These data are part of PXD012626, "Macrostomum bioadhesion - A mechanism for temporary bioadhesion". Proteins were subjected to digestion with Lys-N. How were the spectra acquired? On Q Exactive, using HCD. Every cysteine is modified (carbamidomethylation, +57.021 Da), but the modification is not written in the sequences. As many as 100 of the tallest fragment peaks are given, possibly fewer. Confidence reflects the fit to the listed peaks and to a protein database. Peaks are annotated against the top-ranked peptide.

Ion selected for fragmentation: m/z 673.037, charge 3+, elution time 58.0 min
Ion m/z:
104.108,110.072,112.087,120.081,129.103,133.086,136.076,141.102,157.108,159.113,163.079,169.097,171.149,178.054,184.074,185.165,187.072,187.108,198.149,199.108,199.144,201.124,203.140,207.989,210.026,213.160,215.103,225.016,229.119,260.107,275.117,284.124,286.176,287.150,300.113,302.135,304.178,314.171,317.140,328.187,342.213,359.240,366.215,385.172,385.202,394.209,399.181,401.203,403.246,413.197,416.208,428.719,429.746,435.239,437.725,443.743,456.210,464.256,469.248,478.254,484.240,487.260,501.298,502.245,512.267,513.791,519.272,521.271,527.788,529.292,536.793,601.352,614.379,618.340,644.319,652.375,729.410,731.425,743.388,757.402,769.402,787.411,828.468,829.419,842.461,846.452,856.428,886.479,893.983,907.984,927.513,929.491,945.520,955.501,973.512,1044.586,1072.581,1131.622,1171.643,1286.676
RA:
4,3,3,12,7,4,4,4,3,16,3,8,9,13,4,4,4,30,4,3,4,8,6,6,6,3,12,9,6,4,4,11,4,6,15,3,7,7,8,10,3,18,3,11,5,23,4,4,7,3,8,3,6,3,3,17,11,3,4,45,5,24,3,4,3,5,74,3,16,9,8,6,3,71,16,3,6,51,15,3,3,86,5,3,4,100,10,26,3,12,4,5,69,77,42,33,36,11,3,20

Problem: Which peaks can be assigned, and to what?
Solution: 203.14 y2, 359.24 y3, 519.27 y4, 618.34 y5, 731.43 y6, 366.22 y6++, 846.45 y7, 945.52 y8, 1044.59 y9, 1131.62 y10, 304.18 b2, 403.25 b3, 601.35 b5, 787.41 b7, 394.21 b7++, 886.48 b8, 443.74 b8++, 973.51 b9, 487.26 b9++, 1072.58 b10, 536.79 b10++, 1171.64 b11, 1286.68 b12, 907.98 b16++, 342.21 y3-NH3, 502.25 y4-NH3, 829.42 y7-NH3, 927.51 y8-H2O, 464.26 y8-H2O++, 513.79 y9-H2O++, 287.15 b2-NH3, 769.40 b7-H2O, 385.20 b7-H2O++, 955.50 b9-H2O, 478.25 b9-H2O++, 527.79 b10-H2O++, 159.11 int(VS-CO), 169.10 int(VS-H2O), 171.15 int(VV-CO), 185.17 int(LV-CO), 187.07 int(AD), 187.11 int(VS), 199.11 int(PT), 199.14 int(VV), 201.12 int(DL-CO), 213.16 int(LV), 215.10 int(DV), 229.12 int(DL), 260.11 int(VC), 284.12 int(DVS-H2O), 286.18 int(VSV), 302.14 int(DVS), 314.17 int(VVD), 317.14 int(CR), 328.19 int(VDL), 385.17 int(PTAD), 401.20 int(DVSV), 416.21 int(VCR), 484.24 int(PTADV), 529.29 int(LVCR), 112.09 imm. R-NH3, 120.08 imm. F

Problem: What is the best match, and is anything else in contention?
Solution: FRVPTADVSVVDLVCRLA
Match probability: 99%
Not ruled out: n/a

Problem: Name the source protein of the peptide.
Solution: Uncharacterized protein (BOX15_Mlig029440g2, A0A267F303), residues 233 to 250; it is shared, with other genes numbering 1.

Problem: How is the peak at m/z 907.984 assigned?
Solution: What appears at m/z 907.984 is b16++, namely the first 16 residues (FRVPTADVSVVDLVCR), charge 2+.

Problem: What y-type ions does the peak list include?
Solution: y2, y3, y4, y5, y6, y7, y8, y9 and y10.

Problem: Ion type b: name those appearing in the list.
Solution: b2, b3, b5, b7, b8, b9, b10, b11, b12 and b16.